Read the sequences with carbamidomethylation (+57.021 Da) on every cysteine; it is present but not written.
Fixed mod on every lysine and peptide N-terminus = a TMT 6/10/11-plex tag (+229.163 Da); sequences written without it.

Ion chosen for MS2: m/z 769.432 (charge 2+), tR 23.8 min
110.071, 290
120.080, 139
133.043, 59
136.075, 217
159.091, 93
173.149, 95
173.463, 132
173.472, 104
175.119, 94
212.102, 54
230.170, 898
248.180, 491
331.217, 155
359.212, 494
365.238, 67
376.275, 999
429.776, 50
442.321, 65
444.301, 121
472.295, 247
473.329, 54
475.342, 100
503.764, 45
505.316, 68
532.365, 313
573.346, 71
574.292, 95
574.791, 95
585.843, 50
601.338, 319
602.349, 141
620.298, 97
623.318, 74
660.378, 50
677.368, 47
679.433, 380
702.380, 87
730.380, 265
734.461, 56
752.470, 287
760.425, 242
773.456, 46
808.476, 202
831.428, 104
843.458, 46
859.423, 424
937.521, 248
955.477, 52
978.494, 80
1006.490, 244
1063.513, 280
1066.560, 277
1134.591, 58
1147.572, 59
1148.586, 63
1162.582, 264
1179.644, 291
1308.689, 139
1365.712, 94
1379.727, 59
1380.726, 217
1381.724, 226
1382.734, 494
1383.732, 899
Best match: EIEEEFGVK, probability 0.99
Modifications: only the fixed ones
Explained intensity: 57%
Bond coverage: 8 of 8
Taxon: Chaetomium thermophilum
Assignments:
110.071, 290 ?
120.080, 139 Imm-F
133.043, 59 ?
136.075, 217 ?
159.091, 93 ?
173.149, 95 ?
173.463, 132 ?
173.472, 104 ?
175.119, 94 ?
212.102, 54 ?
230.170, 898 intact tag
248.180, 491 ?
331.217, 155 a(1)
359.212, 494 b(1)
365.238, 67 ?
376.275, 999 y(1)
429.776, 50 ?
442.321, 65 ?
444.301, 121 a(2)
472.295, 247 b(2)
473.329, 54 ?
475.342, 100 y(2)
503.764, 45 ?
505.316, 68 ?
532.365, 313 y(3)
573.346, 71 a(3)
574.292, 95 ?
574.791, 95 ?
585.843, 50 ?
601.338, 319 b(3)
602.349, 141 ?
620.298, 97 ?
623.318, 74 ?
660.378, 50 ?
677.368, 47 ?
679.433, 380 y(4)
702.380, 87 ?
730.380, 265 b(4)
734.461, 56 ?
752.470, 287 ?
760.425, 242 parent-18(2+)
773.456, 46 ?
808.476, 202 y(5)
831.428, 104 a(5)
843.458, 46 ?
859.423, 424 b(5)
937.521, 248 y(6)
955.477, 52 ?
978.494, 80 a(6)
1006.490, 244 b(6)
1063.513, 280 b(7)
1066.560, 277 y(7)
1134.591, 58 a(8)
1147.572, 59 ?
1148.586, 63 ?
1162.582, 264 b(8)
1179.644, 291 y(8)
1308.689, 139 ?
1365.712, 94 ?
1379.727, 59 ?
1380.726, 217 ?
1381.724, 226 ?
1382.734, 494 ?
1383.732, 899 ?

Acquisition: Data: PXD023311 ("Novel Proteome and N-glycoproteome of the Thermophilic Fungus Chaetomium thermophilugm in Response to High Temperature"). Origin (species): Thermochaetoides thermophila. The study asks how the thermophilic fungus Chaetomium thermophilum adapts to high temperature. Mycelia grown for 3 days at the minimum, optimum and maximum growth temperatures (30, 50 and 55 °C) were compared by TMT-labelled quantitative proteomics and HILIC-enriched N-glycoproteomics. The sample: strain: CGMCC 3.17990; material: mycelium; medium: CCM medium; time: 3 days growth; temperature: 30, 50 and 55 °C mixed in one TMT set; fraction: 2. Digested with trypsin. Mass spectrometer Q Exactive Plus, fragmentation HCD.